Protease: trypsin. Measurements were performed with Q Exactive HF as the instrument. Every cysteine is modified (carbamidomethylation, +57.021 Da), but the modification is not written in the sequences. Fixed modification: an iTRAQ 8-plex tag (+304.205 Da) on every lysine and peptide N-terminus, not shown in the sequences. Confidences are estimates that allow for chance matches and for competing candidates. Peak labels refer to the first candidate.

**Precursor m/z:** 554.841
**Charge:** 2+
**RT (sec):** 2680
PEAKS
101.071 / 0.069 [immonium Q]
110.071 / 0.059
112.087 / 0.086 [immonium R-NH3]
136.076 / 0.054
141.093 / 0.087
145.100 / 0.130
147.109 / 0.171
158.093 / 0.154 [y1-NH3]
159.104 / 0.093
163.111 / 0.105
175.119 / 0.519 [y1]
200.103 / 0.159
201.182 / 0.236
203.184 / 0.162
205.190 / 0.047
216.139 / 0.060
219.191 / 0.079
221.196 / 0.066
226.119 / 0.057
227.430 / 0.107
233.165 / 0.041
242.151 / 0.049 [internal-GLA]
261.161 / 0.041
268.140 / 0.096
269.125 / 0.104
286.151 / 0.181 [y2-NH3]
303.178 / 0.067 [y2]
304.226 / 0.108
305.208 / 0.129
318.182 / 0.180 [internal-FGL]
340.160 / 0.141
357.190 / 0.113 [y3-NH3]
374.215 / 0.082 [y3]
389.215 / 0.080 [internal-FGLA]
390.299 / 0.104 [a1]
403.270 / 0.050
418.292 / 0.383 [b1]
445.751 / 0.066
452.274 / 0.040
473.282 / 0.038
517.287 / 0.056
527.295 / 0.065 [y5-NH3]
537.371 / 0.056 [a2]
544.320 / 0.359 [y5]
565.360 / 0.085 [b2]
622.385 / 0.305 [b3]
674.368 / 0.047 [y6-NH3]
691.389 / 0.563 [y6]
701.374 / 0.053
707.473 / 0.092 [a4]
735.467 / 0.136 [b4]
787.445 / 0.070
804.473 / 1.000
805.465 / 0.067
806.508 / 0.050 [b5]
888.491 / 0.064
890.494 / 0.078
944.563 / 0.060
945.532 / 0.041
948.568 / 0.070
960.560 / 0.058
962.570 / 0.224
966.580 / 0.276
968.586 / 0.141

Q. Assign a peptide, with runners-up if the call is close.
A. LFGLAQR (95%)

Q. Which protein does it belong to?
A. 5'-3' DNA helicase ZGRF1 (ZGRF1, A0A452E0U2), residues 1066 to 1072 (not unique: other genes encoding it, 2).

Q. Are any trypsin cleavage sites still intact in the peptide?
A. None.